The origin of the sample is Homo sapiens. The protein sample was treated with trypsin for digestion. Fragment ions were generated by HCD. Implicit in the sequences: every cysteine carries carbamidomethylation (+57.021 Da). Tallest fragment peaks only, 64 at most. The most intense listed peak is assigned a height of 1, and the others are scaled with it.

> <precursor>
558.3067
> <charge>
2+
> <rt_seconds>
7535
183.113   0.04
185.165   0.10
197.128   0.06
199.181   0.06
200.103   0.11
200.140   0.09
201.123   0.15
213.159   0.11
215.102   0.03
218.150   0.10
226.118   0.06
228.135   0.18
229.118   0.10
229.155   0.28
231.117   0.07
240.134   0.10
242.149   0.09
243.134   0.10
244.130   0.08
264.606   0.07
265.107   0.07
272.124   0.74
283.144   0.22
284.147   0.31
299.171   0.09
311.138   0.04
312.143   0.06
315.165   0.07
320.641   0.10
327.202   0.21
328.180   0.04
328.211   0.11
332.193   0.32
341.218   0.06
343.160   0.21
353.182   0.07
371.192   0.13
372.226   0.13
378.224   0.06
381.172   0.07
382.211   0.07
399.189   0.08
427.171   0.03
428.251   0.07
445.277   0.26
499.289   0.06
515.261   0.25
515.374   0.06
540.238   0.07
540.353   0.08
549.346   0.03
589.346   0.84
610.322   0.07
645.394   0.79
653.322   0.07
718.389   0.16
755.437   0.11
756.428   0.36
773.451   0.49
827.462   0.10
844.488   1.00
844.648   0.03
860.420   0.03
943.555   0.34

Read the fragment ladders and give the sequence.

Since the precursor at m/z 558.3067 has charge 2+, its neutral mass is 1114.599 Da.

y-ion series, C-terminus onward, starting at 19.018 (water plus a proton):
y2 218.150: +199.132 = possibly A + K
y3 332.193: +114.043 = N
y4 445.277: +113.084 = L/I
y6 645.394: +200.117 = possibly L/I + S, or T + V
y7 773.451: +128.057 = Q
y8 844.488: +71.037 = A
y9 943.555: +99.067 = V
Spacing between the final y ion and MH+: 172.05 = possibly D + G

Series: b; read from: N-terminus; start: a proton (1.007):
b2 272.124: +271.117 = possibly D + R
b3 343.160: +71.036 = A

These singly charged ions give only part of the sequence: [172.05 Da]VAQ[200.117 Da]LN[199.132 Da]. L stands for leucine or isoleucine, which have the same mass.

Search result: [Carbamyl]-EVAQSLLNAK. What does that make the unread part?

172.05 = [Carbamyl]-E (calculated 172.048)
200.117 = SL (calculated 200.116)
199.132 = AK (calculated 199.132)
Calculated mass 1114.598 Da; observed 1114.599 Da.

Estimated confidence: confident, 99%
Fragment assignments: internal AQ 200.103 | y2-18 200.140 | y2-17 201.123 | y2 218.150 | internal LN 228.135 | a2 244.130 | b2 272.124 | internal VAQ 299.171 | a3 315.165 | y3 332.193 | internal LLN 341.218 | b3 343.160 | y7-18(2+) 378.224 | y4-17 428.251 | y4 445.277 | b5-18 540.238 | y6 645.394 | b6-18 653.322 | y7-18 755.437 | y7-17 756.428 | y7 773.451 | y8-17 827.462 | y8 844.488 | y9 943.555